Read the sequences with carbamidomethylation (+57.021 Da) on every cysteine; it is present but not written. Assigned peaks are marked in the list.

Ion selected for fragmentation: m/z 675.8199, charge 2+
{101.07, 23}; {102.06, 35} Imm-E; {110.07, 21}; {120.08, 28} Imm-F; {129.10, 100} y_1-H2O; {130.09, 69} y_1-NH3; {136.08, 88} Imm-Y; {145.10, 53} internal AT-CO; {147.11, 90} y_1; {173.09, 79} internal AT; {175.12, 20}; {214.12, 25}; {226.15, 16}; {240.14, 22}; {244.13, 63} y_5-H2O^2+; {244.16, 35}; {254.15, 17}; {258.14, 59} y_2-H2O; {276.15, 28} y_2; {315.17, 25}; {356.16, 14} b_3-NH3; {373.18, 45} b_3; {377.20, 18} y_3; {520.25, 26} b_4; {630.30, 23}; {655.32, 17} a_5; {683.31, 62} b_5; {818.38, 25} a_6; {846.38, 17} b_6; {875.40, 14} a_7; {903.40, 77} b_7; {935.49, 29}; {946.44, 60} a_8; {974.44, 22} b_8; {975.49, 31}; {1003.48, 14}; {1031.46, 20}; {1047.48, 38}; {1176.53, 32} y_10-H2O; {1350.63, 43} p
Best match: RTDFYYGATEK
How sure: 0.99
Not ruled out: none close
Molecular formula: C61H87N15O20
Precursor error: +0.0 ppm
Matched intensity: 76%

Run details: This sample is of Schistosoma mansoni origin. The sample: material: male posterior third (back end); time: adult, 45 days after mouse infection; sex: male. Peptides were produced with trypsin as the protease.